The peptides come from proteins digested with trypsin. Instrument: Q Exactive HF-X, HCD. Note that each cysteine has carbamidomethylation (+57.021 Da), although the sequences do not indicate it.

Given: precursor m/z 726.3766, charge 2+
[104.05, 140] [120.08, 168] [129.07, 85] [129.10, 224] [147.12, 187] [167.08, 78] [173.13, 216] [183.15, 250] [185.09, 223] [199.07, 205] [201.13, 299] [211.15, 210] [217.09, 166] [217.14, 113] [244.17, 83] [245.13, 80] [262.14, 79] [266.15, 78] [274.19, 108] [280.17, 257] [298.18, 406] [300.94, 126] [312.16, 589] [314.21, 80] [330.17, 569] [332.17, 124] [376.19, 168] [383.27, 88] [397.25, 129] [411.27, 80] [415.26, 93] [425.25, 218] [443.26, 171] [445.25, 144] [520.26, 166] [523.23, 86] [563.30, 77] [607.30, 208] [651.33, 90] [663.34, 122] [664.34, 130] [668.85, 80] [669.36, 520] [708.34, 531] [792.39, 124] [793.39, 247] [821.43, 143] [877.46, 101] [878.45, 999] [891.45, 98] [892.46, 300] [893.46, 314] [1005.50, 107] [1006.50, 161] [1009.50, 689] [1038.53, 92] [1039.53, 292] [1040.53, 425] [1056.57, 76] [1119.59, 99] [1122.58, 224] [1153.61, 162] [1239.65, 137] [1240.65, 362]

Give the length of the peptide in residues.
Its length is 14 residues.

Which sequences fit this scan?
ESLLMGITSGGMQK (prob. 0.99)

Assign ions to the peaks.
y_1: 147.12
y_5: 520.26
y_6: 607.30
y_7: 708.34
y_8: 821.43
y_9: 878.45
y_10: 1009.50
y_11: 1122.58
b_2: 217.09
b_3: 330.17
b_4: 443.26
y_1-H2O: 129.10
b_2-H2O: 199.07
b_3-H2O: 312.16
b_4-H2O: 425.25
a_4: 415.26
internal SLL: 314.21
internal SLLM: 445.25
M immonium: 104.05
Probable co-eluting peptide: LPSLFVETSVNDK/2 at m/z 724.90, with b_2 211.15, y_2 262.14, b_3 298.18, y_3 376.19, b_4 411.27, y_6 663.34, y_7 792.39, y_8 891.45, y_9 1038.53